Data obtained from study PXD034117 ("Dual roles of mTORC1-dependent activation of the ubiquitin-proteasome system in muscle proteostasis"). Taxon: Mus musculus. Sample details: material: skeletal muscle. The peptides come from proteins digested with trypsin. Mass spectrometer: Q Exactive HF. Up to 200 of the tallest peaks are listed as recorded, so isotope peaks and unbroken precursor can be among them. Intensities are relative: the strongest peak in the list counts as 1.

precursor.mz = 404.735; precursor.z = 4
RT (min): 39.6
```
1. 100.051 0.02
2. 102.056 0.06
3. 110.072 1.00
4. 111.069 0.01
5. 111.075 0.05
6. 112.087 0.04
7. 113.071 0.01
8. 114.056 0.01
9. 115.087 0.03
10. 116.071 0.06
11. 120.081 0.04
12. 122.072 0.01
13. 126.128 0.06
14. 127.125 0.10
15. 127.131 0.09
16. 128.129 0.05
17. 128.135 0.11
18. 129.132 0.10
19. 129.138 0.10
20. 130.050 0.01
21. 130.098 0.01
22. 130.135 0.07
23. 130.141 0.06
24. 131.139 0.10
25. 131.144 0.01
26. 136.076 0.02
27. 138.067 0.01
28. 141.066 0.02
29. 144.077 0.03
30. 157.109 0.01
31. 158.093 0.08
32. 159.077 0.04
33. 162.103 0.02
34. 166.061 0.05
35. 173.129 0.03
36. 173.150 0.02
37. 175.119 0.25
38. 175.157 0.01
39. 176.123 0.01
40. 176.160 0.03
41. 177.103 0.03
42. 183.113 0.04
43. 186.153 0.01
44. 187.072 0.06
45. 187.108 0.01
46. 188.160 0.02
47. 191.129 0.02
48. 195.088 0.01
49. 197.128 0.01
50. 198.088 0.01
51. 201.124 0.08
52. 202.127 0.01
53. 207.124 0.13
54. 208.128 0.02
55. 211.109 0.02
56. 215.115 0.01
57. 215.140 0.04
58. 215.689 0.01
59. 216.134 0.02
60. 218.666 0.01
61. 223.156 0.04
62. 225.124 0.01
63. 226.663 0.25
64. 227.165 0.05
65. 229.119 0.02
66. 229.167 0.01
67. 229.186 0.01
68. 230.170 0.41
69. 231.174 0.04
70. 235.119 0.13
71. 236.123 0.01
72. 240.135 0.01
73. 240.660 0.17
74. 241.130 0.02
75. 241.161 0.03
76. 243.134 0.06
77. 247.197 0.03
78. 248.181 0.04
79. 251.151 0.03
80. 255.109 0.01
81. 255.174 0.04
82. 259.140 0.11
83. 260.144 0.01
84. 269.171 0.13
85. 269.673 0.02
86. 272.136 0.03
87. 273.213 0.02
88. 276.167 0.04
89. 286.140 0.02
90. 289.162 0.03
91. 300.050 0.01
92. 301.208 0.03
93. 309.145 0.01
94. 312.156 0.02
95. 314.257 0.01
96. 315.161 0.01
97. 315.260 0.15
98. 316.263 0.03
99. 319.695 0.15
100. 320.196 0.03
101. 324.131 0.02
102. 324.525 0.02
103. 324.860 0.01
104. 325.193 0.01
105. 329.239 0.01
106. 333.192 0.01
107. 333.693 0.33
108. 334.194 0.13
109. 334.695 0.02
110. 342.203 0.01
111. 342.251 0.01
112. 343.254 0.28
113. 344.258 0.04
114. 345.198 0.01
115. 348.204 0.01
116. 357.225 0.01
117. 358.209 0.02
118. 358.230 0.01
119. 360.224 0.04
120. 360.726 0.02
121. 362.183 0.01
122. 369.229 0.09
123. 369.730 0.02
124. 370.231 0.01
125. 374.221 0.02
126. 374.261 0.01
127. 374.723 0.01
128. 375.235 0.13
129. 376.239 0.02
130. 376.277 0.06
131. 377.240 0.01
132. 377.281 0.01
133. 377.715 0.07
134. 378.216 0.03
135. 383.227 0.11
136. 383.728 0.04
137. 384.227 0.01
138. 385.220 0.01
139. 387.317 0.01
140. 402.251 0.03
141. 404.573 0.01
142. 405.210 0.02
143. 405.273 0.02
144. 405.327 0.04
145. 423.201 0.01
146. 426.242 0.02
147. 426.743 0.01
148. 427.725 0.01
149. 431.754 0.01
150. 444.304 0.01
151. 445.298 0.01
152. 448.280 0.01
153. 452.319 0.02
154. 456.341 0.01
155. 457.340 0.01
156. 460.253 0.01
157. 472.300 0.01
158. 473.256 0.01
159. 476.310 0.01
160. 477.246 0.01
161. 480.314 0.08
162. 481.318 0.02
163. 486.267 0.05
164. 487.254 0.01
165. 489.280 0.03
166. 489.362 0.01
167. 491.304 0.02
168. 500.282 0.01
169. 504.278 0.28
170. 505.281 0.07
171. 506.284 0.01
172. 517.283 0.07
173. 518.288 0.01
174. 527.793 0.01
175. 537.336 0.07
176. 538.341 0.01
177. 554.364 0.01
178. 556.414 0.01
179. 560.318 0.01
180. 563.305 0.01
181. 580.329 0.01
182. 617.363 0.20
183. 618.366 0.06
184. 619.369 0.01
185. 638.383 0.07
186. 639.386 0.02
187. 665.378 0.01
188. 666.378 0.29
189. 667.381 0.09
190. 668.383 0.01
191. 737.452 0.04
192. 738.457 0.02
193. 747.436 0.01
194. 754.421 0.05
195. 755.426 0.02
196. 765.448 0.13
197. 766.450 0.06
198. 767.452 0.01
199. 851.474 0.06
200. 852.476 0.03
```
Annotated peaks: 175.119 = y1 +R; 276.167 = y2 +T; 375.235 = y3 +V; 504.278 = y4 +E; 617.363 = y5 +I; 754.421 = y6 +H; 377.715 = y6²⁺; 851.474 = y7 +P; 426.242 = y7²⁺; 343.254 = b1 +[+229.1629]-L; 480.314 = b2 +H; 240.660 = b2²⁺; 537.336 = b3 +G; 269.171 = b3²⁺; 666.378 = b4 +E; 333.693 = b4²⁺; 765.448 = b5 +V; 383.227 = b5²⁺; 431.754 = b6²⁺ +P; 500.282 = b7²⁺ +H; 157.109 = y1-H2O; 158.093 = y1-NH3; 259.140 = y2-NH3; 357.225 = y3-H2O; 358.209 = y3-NH3; 486.267 = y4-H2O; 487.254 = y4-NH3; 747.436 = b5-H2O; 374.221 = b5-H2O²⁺; 315.260 = a1; 452.319 = a2; 638.383 = a4; 737.452 = a5; 159.077 = GE-CO internal; 173.129 = VT-CO internal; 183.113 = VT-H2O internal; 187.072 = GE internal; 195.088 = HG internal; 197.128 = VP internal; 201.124 = VT internal; 207.124 = PH-CO internal; 211.109 = EV-H2O internal; 215.140 = IE-CO internal; 223.156 = HI-CO internal; 225.124 = IE-H2O internal; 229.119 = EV internal; 235.119 = PH internal; 243.134 = IE internal; 251.151 = HI internal; 286.140 = GEV internal; 324.131 = HGE internal; 342.203 = IEV internal; 348.204 = PHI internal; 423.201 = HGEV internal; 477.246 = PHIE internal; 102.056 = immonium E; 110.072 = immonium H; 112.087 = immonium R-NH3; 230.170 = whole tag; 126.128 = tag reporter; 127.125 = tag reporter; 127.131 = tag reporter; 128.129 = tag reporter; 128.135 = tag reporter; 129.132 = tag reporter; 129.138 = tag reporter; 130.135 = tag reporter; 130.141 = tag reporter; 131.139 = tag reporter; 131.144 = tag reporter; 111.075 = immonium H M+1; 176.123 = y1 M+1; 202.127 = VT internal M+1; 208.128 = PH-CO internal M+1; 231.174 = whole tag M+1; 236.123 = PH internal M+1; 241.161 = b2²⁺ M+1; 260.144 = y2-NH3 M+1; 269.673 = b3²⁺ M+1; 316.263 = a1 M+1; 334.194 = b4²⁺ M+1; 334.695 = b4²⁺ M+2; 344.258 = b1 M+1; 374.723 = b5-H2O²⁺ M+1; 376.239 = y3 M+1; 378.216 = y6²⁺ M+1; 383.728 = b5²⁺ M+1; 384.227 = b5²⁺ M+2; 426.743 = y7²⁺ M+1; 481.318 = b2 M+1; 505.281 = y4 M+1; 506.284 = y4 M+2; 538.341 = b3 M+1; 618.366 = y5 M+1; 619.369 = y5 M+2; 639.386 = a4 M+1; 667.381 = b4 M+1; 668.383 = b4 M+2; 738.457 = a5 M+1; 755.426 = y6 M+1; 766.450 = b5 M+1; 767.452 = b5 M+2; 852.476 = y7 M+1
Best hit: [+229.1629]-LHGEVPHIEVTR [99%]
Mods: a TMT 6/10/11-plex tag on the N-terminus; Elemental formula: C69[13C]4H119N20[15N]O20; Explained intensity: 78%; Cleavages seen: 11 of 11; Protein match: RAB11-binding protein RELCH (Relch, Q148V7); Location: 775-786; Taxon: Mus musculus